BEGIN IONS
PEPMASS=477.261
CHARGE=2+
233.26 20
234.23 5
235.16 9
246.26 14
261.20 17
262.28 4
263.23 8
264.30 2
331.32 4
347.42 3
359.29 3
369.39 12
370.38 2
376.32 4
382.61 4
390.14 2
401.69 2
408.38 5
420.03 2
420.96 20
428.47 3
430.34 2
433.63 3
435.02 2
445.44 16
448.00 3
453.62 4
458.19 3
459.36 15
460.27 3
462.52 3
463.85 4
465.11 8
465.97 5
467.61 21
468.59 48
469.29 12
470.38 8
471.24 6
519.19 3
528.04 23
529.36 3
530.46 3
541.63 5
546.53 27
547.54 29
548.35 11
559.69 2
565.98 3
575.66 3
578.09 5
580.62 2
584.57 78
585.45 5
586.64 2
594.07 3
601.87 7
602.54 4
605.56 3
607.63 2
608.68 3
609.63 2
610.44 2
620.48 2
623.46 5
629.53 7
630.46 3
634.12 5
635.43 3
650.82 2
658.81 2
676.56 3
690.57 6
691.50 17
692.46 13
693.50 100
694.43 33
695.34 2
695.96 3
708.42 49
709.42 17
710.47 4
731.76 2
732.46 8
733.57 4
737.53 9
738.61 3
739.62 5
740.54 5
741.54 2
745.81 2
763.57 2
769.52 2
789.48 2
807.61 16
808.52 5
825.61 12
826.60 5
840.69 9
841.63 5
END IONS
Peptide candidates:
- LFM(ox)SQALK (high, 99%)
Modifications: oxidation on M3
Formula: C43H72N10O12S
Calculated mass: 952.5052 Da
Matched intensity: 33%
Cleavages seen: 6 of 7
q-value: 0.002
Identified fragments:
- 233.26: a2
- 261.20: b2
- 331.32: y3
- 408.38: b3
- 420.96: y7++
- 459.36: y4
- 460.27: y4 isotope
- 468.59: parent-H2O++
- 546.53: y5
- 623.46: b5
- 693.50: y6
- 789.48: b7-H2O
- 807.61: b7
- 808.52: b7 isotope
- 840.69: y7
- 841.63: y7 isotope

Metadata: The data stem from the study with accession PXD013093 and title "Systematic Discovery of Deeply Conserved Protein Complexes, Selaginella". Organism(s): Selaginella moellendorffii. The digestion used trypsin. Instrument = Orbitrap Fusion Lumos. MS2 resolution: low (0.5 m/z tolerance).